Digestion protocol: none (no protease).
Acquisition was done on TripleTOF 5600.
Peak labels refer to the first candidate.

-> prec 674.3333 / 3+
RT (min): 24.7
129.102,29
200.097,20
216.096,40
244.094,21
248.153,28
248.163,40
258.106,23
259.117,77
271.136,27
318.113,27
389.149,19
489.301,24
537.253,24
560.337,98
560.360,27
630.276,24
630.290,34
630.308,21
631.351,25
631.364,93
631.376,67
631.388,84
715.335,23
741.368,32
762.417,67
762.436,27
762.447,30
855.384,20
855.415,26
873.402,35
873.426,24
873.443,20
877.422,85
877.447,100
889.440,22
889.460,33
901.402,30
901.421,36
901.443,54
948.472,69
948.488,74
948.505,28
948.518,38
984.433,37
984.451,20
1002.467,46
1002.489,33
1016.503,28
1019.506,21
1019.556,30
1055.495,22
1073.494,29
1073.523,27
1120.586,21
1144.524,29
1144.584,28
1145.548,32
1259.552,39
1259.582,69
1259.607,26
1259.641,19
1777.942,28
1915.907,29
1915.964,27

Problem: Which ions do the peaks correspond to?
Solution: 129.10 -> y1-H2O; 216.10 -> a2; 244.09 -> b2; 248.16 -> y2; 258.11 -> internal AAD; 271.14 -> internal AAQ; 318.11 -> internal ADM; 389.15 -> internal AADM; 489.30 -> y4; 537.25 -> b9²⁺; 560.34 -> y5; 630.29 -> b11²⁺; 631.38 -> y6; 715.34 -> b6; 762.42 -> y7; 873.43 -> a7; 877.45 -> y8; 889.44 -> y16²⁺; 901.42 -> b7; 948.49 -> y9; 984.45 -> b8-H2O; 1002.47 -> b8; 1002.49 -> y10-NH3; 1019.51 -> y10; 1055.50 -> b9-H2O; 1073.49 -> b9; 1120.59 -> y11; 1144.52 -> b10; 1259.55 -> b11; 1777.94 -> y16

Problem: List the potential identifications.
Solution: NEDLRSWTAADMAAQITK
Estimated confidence: 99%

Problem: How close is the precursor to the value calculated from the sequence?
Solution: The calculated value is m/z 674.3301, and the resulting error is +4.8 ppm.

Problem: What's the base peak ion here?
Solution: Ion: y8. m/z: 877.447. Corresponds to the last 8 residues (DMAAQITK), charge 1+.